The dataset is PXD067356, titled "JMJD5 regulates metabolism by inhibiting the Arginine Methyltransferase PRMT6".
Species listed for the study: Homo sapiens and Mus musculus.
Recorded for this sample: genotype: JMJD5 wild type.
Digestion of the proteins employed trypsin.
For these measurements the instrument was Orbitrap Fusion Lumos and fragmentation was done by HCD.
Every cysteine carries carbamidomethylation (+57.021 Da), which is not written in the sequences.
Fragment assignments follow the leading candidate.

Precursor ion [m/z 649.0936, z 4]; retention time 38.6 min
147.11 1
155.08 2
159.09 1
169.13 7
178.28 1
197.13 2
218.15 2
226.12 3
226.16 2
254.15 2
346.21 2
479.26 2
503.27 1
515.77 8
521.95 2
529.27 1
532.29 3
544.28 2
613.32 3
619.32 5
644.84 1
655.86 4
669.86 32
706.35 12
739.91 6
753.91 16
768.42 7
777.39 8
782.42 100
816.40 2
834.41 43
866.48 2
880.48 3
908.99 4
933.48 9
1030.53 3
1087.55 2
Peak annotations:
147.11 → y1
218.15 → y2
346.21 → y3
532.29 → y4
619.32 → y5
706.35 → y6
777.39 → y7
834.41 → y8
933.48 → y9
1030.53 → y10
515.77 → y10(2+)
1087.55 → y11
544.28 → y11(2+)
529.27 → b10(2+)
613.32 → b12(2+)
669.86 → b13(2+)
479.26 → b14(3+)
753.91 → b15(2+)
782.42 → b16(2+)
521.95 → b16(3+)
880.48 → b18(2+)
908.99 → b19(2+)
816.40 → y8-H2O
644.84 → precursor-NH3(4+)
155.08 → int GP
169.13 → int PV-CO
197.13 → int PV
226.12 → int GPA
254.15 → int GPV
159.09 → imm(W)
Hits:
- SGRMGPAMLRPALPAGPVGASSWQAK, near certain
Modified residues: none
Chemical formula: C113H185N35O31S2
Explained intensity: 92%
Bonds covered: 15 of 25
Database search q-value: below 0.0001
Source protein: G2 and S phase-expressed protein 1 (GTSE1, Q9NYZ3)
Organism: Homo sapiens
Precursor neutral mass: 2592.345 Da
Stretches of unproven order: S1-R10, P11-A12